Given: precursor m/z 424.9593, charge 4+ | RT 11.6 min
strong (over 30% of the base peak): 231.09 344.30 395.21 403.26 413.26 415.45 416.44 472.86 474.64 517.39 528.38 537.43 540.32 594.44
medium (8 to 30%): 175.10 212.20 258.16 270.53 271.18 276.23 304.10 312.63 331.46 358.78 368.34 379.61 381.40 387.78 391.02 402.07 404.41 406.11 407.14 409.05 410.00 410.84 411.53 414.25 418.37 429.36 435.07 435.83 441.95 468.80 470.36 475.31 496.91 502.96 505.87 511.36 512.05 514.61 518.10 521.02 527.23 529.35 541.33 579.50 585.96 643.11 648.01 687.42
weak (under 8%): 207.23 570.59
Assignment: FKHPNEDAAFHVER
How sure: firm
Mods: none; Formula: C76H109N23O22; Precursor mass error: -2.2 ppm; Bond coverage: 13 of 13; From protein: REH2-associated factor 1 (H2F1, Q585P3); Protein's organism: Trypanosoma brucei; Precursor neutral mass: 1695.808 Da; Residues whose order the peaks leave open: none
Fragment assignments: y1 = 175.10, b3 2+ = 207.23, b2-H2O = 258.16, b2 = 276.23, y2 = 304.10, y5 2+ = 344.30, b3-H2O = 395.21, y3 = 403.26, y3 M+1 = 404.41, b3 = 413.26, b3 M+1 = 414.25, y7 2+ = 415.45, b8 2+ = 470.36, y8 2+ = 472.86, y12 3+ = 474.64, b9 2+ = 505.87, y13 3+ = 517.39, y9 2+ = 537.43, y4 = 540.32, y4 M+1 = 541.33, b10 2+ = 579.50, y10 2+ = 594.44, y11 2+ = 643.11, b11 2+ = 648.01, y5 = 687.42

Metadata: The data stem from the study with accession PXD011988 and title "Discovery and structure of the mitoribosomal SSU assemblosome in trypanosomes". Sample origin: Trypanosoma brucei brucei TREU927. Sample details: strain: TREU927; material: affinity-purified mitoribosomal small subunit assembly intermediate. Cleaved with trypsin. Measurements were performed with LTQ Orbitrap Elite as the instrument. Low-resolution MS/MS; allow 0.5 m/z on fragment masses.